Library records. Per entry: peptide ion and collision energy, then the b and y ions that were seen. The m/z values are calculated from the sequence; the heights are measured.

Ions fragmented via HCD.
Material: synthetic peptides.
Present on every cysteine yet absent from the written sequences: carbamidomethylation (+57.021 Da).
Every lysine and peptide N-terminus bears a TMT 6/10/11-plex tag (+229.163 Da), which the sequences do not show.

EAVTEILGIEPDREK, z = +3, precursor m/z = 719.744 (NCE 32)
(331.213,100) = y3^2
(359.213,20) = b1
(437.253,100) = y5^2
(699.911,40) = y10^2
(759.409,40) = b5
(814.956,20) = y12^2
(872.493,20) = b6
(873.499,20) = y5
(900.009,20) = y14^2
(1002.542,60) = y6
(1042.598,20) = b8

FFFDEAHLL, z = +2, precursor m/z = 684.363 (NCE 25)
(245.186,3) = y2
(377.239,1) = b1
(382.245,8) = y3
(453.282,4) = y4
(562.274,100) = b7^2
(582.325,3) = y5
(618.816,55) = b8^2
(786.402,6) = b4
(915.445,8) = b5
(986.482,26) = b6
(1123.541,2) = b7

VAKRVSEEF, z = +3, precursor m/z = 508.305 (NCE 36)
(166.086,100) = y1
(295.129,7) = y2
(329.239,44) = b1
(379.270,39) = b3^2
(400.276,12) = b2
(457.321,5) = b4^2
(550.371,7) = b6^2
(562.319,4) = y7^2
(597.838,35) = y8^2
(614.893,21) = b7^2
(679.414,19) = b8^2
(766.373,5) = y6

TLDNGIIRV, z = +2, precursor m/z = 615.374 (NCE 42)
(118.086,7) = y1
(274.187,13) = y2
(331.218,36) = b1
(387.271,8) = y3
(444.302,15) = b2
(556.835,18) = b8^2
(557.377,14) = y5
(559.329,77) = b3
(671.420,72) = y6
(673.372,19) = b4
(730.393,100) = b5
(786.447,18) = y7
(843.477,43) = b6
(899.531,10) = y8
(956.561,14) = b7

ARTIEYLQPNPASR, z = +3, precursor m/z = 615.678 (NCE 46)
(175.119,67) = y1
(215.624,4) = y4^2
(229.158,18) = b2^2
(262.151,13) = y2
(279.682,15) = b3^2
(301.207,9) = b1
(333.188,11) = y3
(336.224,8) = b4^2
(400.745,100) = b5^2
(430.241,79) = y4
(457.308,6) = b2
(482.277,59) = b6^2
(538.819,30) = b7^2
(544.284,21) = y5
(558.356,3) = b3
(602.848,31) = b8^2
(641.337,83) = y6
(671.440,4) = b4
(708.396,3) = b10^2
(769.395,7) = y7
(800.483,36) = b5
(835.957,1) = b13^2
(882.479,5) = y8
(963.546,14) = b6
(1045.542,3) = y9
(1076.630,6) = b7
(1174.585,2) = y10
(1204.689,3) = b8
(1287.669,1) = y11

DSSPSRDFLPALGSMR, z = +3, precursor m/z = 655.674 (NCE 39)
(175.119,76) = y1
(306.159,8) = y2
(345.197,28) = b1
(366.197,17) = y7^2
(393.191,5) = y3
(430.227,17) = b6^2
(432.229,11) = b2
(450.213,18) = y4
(487.741,61) = b7^2
(519.261,46) = b3
(561.275,18) = b8^2
(563.297,22) = y5
(617.817,39) = b9^2
(631.837,2) = y11^2
(634.334,24) = y6
(666.343,17) = b10^2
(675.353,3) = y12^2
(701.862,47) = b11^2
(703.346,14) = b5
(723.880,6) = y13^2
(731.387,100) = y7
(758.404,14) = b12^2
(767.396,4) = y14^2
(786.915,21) = b13^2
(810.912,45) = y15^2
(830.431,18) = b14^2
(844.471,11) = y8
(895.951,12) = b15^2
(991.539,17) = y9
(1106.566,10) = y10

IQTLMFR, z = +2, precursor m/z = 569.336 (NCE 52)
(175.119,92) = y1
(322.187,15) = y2
(343.254,70) = b1
(453.228,9) = y3
(471.313,100) = b2
(566.312,7) = y4
(572.361,69) = b3
(685.445,10) = b4
(795.418,4) = y6

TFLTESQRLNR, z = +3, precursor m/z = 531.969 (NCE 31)
(175.119,48) = y1
(279.677,2) = y4^2
(289.162,6) = y2
(331.218,10) = b1
(343.706,5) = y5^2
(387.222,100) = y6^2
(402.246,17) = y3
(451.744,2) = y7^2
(478.286,39) = b2
(502.268,6) = y8^2
(558.810,6) = y9^2
(591.370,40) = b3
(596.830,14) = b8^2
(632.344,18) = y10^2
(653.372,7) = b9^2
(692.418,24) = b4
(710.393,62) = b10^2
(773.438,2) = y6
(821.461,44) = b5
(908.493,6) = b6

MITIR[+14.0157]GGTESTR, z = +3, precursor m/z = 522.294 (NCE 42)
(175.119,100) = y1
(276.167,10) = y2
(361.211,47) = b1
(363.199,46) = y3
(429.775,11) = b5^2
(474.295,66) = b2
(486.797,10) = b7^2
(492.241,16) = y4
(537.321,27) = b8^2
(575.342,93) = b3
(593.289,8) = y5
(601.842,46) = b9^2
(602.836,23) = y11^2
(645.358,12) = b10^2
(650.310,17) = y6
(688.427,15) = b4
(695.882,18) = b11^2
(707.332,100) = y7

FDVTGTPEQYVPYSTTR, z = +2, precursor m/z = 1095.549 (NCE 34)
(175.119,20) = y1
(377.239,19) = b1
(464.246,9) = y4
(492.266,100) = b2
(591.334,34) = b3
(692.382,27) = b4
(724.362,63) = y6
(749.403,21) = b5
(823.431,12) = y7
(850.451,52) = b6
(986.494,9) = y8
(1076.546,9) = b8
(1114.553,15) = y9
(1204.605,12) = b9
(1340.648,47) = y11
(1367.668,13) = b10
(1441.696,7) = y12
(1466.736,19) = b11
(1498.717,19) = y13
(1599.765,14) = y14
(1698.833,8) = y15

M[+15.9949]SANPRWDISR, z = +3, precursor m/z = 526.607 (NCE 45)
(175.119,100) = y1
(262.151,20) = y2
(375.235,98) = y3
(377.206,5) = b1
(416.725,2) = y6^2
(464.238,17) = b2
(465.251,20) = y7^2
(490.262,31) = y4
(522.273,4) = y8^2
(535.275,5) = b3
(557.791,40) = y9^2
(601.307,23) = y10^2
(649.318,6) = b4
(676.341,53) = y5
(1201.607,3) = y10
(1203.578,2) = b8